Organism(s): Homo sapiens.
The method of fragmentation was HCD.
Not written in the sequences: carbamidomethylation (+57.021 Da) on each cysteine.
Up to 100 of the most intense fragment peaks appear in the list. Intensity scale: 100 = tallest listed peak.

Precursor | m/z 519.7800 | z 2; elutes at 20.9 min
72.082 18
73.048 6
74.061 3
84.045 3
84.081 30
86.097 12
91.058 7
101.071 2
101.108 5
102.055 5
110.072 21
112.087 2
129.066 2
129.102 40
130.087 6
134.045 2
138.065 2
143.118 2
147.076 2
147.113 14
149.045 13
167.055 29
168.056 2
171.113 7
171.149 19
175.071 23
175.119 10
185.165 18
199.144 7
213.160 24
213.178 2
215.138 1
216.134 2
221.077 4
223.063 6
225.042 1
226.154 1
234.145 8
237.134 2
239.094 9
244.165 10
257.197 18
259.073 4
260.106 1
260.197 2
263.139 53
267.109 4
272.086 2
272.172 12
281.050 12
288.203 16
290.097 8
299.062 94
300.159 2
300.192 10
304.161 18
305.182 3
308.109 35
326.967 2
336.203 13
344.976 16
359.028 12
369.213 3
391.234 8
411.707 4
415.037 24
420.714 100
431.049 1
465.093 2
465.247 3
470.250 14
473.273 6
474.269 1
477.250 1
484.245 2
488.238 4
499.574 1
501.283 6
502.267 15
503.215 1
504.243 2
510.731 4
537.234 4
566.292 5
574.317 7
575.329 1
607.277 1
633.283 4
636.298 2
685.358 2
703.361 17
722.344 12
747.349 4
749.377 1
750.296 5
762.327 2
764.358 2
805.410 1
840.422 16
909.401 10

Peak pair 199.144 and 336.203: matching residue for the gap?
The separation is 137.059, consistent with histidine (H) at residue mass 137.059.

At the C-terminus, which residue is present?
Lysine (K).

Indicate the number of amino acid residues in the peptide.
The peptide is 10 residues long.

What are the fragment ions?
[(147.11, "y1+ +K"), (234.15, "y2+ +S"), (305.18, "y3+ +A"), (473.27, "y5+ +PA"), (574.32, "y6+ +T"), (703.36, "y7+ +E"), (840.42, "y8+ +H"), (420.71, "y8++"), (470.25, "y9++ +V"), (199.14, "b2+ +VV"), (336.20, "b3+ +H"), (465.25, "b4+ +E"), (566.29, "b5+ +T"), (129.10, "y1-H2O+"), (130.09, "y1-NH3+"), (216.13, "y2-H2O+"), (685.36, "y7-H2O+"), (411.71, "y8-H2O++"), (171.15, "a2+"), (72.08, "immonium V"), (74.06, "immonium T"), (84.05, "immonium E-H2O"), (84.08, "immonium K-NH3"), (101.11, "immonium K"), (102.06, "immonium E"), (110.07, "immonium H")]

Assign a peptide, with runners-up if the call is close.
VVHETPAASK [fairly confident, 90%]

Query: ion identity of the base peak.
The signal at m/z 420.714 corresponds to y8++, namely the last 8 residues (HETPAASK), charge 2+.

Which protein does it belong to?
BTB/POZ domain-containing protein 1 (BTBD1, Q9H0C5), residues 444 to 453.